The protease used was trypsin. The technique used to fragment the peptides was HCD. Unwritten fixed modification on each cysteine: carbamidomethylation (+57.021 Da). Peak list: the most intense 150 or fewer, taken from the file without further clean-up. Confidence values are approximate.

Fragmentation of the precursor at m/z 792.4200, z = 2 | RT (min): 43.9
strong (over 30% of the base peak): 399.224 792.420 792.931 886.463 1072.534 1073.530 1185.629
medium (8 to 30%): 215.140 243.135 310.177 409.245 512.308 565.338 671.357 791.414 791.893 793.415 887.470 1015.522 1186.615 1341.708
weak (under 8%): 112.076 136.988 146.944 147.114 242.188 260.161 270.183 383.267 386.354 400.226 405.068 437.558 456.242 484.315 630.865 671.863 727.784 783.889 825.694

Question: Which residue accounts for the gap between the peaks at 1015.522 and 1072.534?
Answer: The gap equals 57.012 and corresponds to glycine (G), which has a residue mass of 57.021.

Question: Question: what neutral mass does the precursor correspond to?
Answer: 1582.825 Da, found by subtracting 1.00728 from the m/z and multiplying the difference by 2.

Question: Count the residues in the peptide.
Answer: Residue count: 14.

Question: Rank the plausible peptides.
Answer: [Acetyl]-VEKIGEGTYGVVYK (0.99)

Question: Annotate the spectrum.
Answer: 147.114 y1, 242.188 KI internal, 243.135 a2, 310.177 y2, 399.224 b3, 400.226 b3 iso1, 409.245 y3, 484.315 a4, 512.308 b4, 565.338 y5, 792.420 p(2+), 886.463 y8, 887.470 y8 iso1, 1015.522 y9, 1072.534 y10, 1073.530 y10 iso1, 1185.629 y11